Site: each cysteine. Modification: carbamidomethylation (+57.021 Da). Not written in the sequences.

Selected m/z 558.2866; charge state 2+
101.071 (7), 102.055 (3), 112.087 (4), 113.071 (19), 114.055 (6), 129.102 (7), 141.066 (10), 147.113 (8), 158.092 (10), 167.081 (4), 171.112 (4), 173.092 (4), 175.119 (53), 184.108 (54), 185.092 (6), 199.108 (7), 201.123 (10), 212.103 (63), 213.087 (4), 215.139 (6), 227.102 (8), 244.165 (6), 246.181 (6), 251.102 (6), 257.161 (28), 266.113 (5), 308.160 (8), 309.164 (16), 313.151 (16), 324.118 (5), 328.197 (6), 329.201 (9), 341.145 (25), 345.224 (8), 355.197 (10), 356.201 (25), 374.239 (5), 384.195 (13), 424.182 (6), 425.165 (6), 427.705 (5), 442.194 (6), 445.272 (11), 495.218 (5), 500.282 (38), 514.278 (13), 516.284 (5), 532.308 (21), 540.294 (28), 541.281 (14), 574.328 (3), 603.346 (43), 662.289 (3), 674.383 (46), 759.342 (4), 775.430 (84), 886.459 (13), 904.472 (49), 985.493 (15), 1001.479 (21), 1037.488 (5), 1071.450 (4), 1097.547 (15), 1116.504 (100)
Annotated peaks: y1 at 147.113; y2 at 246.181; y3 at 374.239; y4 at 445.272; y5 at 532.308; y6 at 603.346; y7 at 674.383; y8 at 775.430; y9 at 904.472; b1 at 141.066; b2 at 212.103; b3 at 341.145; b4 at 442.194; y1-H2O at 129.102; y9-H2O at 886.459; b3-NH3 at 324.118; b4-H2O at 424.182; b4-NH3 at 425.165; b5-H2O at 495.218; a1 at 113.071; a2 at 184.108; a3 at 313.151; internal TA at 173.092; imm Q at 101.071; imm E at 102.055
Sequence: [Delta:H(2)C(2)]-NAETAASAQVK, strong, 85%
Modifications: an acetaldehyde adduct on the N-terminus
Explained intensity: 49%
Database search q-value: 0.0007
Precursor neutral mass: 1114.559 Da

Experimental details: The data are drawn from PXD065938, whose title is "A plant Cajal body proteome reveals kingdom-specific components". The sample analysed here came from Nicotiana benthamiana. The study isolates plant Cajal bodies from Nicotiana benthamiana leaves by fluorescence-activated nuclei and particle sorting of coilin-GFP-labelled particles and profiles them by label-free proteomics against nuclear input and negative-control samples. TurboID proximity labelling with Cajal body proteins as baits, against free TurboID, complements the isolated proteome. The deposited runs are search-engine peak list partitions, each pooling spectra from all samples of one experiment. Sample details: material: leaf nuclear fractions and isolated Cajal bodies; extract: fluorescence-activated sorted nuclei and particles, crosslink reversed; method: label-free, Orbitrap Exploris 480, top20 HCD; pooled peak list. The digestion used trypsin. Peaks come from MaxQuant's processed lists, in which most multiply charged fragments are given as 1+.